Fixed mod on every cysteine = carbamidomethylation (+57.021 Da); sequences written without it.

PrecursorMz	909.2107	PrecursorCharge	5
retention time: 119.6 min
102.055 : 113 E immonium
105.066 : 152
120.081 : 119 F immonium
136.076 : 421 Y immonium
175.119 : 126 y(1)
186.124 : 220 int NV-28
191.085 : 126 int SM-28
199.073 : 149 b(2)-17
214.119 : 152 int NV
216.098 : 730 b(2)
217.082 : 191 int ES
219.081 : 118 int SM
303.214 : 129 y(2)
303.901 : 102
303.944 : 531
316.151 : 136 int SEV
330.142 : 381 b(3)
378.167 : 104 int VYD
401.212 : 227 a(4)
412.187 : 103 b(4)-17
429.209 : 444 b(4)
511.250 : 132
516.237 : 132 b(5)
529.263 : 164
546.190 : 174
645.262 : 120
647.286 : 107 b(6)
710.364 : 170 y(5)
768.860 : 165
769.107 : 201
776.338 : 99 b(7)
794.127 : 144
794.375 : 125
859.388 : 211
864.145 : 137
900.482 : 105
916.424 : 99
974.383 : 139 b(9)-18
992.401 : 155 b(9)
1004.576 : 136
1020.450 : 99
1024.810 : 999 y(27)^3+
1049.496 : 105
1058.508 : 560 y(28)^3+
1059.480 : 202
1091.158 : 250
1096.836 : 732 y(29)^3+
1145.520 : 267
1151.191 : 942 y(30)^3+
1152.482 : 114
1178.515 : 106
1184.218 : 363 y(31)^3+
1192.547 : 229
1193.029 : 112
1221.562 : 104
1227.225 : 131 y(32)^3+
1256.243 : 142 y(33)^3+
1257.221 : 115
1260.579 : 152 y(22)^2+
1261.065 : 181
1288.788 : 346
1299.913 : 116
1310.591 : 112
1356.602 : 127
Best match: SQNVSMESEVYDTPENIVHGSGSQLFDHVAECLGDFMEKR, probability 90%
Mods: only the fixed ones; Matched intensity: 63%; Backbone bonds with an ion: 16 of 39; Source protein: Hexokinase-1 (Hk1, P17710); Position in protein: 158-197; Taxon: Mus musculus; Precursor neutral mass: 4541.017 Da; Residues the ladder does not order: S1-Q2, P14-V18, H19-D35, F36-E38

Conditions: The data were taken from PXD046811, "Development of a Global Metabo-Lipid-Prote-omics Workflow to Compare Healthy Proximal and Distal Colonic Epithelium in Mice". Material from Mus musculus was analysed. Sample conditions: genotype: wild type; health: healthy. The proteins had been digested by trypsin. Setup: Q Exactive HF-X, HCD.